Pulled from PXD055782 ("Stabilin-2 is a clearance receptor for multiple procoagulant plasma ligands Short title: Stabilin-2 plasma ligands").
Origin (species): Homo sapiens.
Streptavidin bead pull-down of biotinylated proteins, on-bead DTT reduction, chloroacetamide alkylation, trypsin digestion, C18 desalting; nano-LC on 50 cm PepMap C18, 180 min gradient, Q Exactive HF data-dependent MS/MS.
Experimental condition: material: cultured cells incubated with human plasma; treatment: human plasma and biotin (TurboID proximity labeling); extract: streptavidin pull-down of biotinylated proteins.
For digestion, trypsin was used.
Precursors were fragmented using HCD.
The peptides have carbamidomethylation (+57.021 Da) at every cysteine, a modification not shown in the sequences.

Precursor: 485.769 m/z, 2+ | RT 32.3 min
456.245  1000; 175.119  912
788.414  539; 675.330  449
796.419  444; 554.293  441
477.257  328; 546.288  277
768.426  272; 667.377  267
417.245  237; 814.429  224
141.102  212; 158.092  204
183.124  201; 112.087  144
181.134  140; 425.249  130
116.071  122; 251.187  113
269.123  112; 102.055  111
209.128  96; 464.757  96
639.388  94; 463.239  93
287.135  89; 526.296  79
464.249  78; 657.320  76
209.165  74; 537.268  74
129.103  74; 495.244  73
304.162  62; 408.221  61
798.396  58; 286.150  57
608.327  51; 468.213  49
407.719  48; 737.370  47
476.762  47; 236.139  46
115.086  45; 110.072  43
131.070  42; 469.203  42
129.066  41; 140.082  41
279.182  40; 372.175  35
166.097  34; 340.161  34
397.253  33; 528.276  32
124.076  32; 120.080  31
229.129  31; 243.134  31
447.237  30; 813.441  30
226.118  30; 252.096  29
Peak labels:
y1 +R: 175.119
y2 +E: 304.162
y3 +I: 417.245
y4 +E: 546.288
y5 +E: 675.330
y6 +L: 788.414
b1 +[+26.0157]-R: 183.124
b3 +LE: 425.249
b4 +E: 554.293
b5 +I: 667.377
b6 +E: 796.419
y1-17: 158.092
y2-18: 286.150
y2-17: 287.135
y4-18: 528.276
y5-18: 657.320
b2-17: 279.182
b3-17: 408.221
b4-17: 537.268
a3: 397.253
a4: 526.296
a6: 768.426
p-18^2: 476.762
p-17^2: 477.257
int(LE): 243.134
int(LEE): 372.175
immonium E: 102.055
immonium R-17: 112.087
Putative peptide: [+26.0157]-RLEEIER
How sure: 0.80
Alternatives: [+26.0157]-RIEELER [0.10]
The sequence fits with Ile and with Leu.
Neutral mass: 969.523 Da